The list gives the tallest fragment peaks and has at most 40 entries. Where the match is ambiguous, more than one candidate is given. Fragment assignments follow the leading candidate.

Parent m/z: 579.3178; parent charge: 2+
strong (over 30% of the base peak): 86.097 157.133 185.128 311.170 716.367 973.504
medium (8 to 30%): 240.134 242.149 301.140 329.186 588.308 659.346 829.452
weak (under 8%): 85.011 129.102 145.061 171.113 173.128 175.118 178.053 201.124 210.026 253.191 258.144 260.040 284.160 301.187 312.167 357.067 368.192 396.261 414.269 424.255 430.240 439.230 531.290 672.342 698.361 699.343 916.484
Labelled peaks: y1 +R (175.118), y4 +TPG (430.240), y5 +T (531.290), y6 +G (588.308), y7 +A (659.346), y8 +G (716.367), y10 +SI (916.484), y11 +G (973.504), b2 +AL (185.128), b3 +G (242.149), y3-NH3 (312.167), y8-H2O (698.361), y8-NH3 (699.343), b4-H2O (311.170), b5-H2O (424.255), a2 (157.133), int. GS (145.061), int. LG (171.113), int. SI-CO (173.128), int. SI (201.124), int. LGS-H2O (240.134), int. LGS (258.144), L/I immonium (86.097)
Sequence: ALGSIGAGTTPGR
How sure: 99%
Lower-ranked matches: none
Calculated mass: 1156.6200 Da
Error: +0.9 ppm
Intensity explained: 80%
Backbone bonds with an ion: 8 of 12
Stretches of unproven order: A1-L2, S4-I5, T10-G12

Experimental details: Sample source (organism): Arabidopsis thaliana. Proteolytic enzyme: trypsin. The data come from Q Exactive.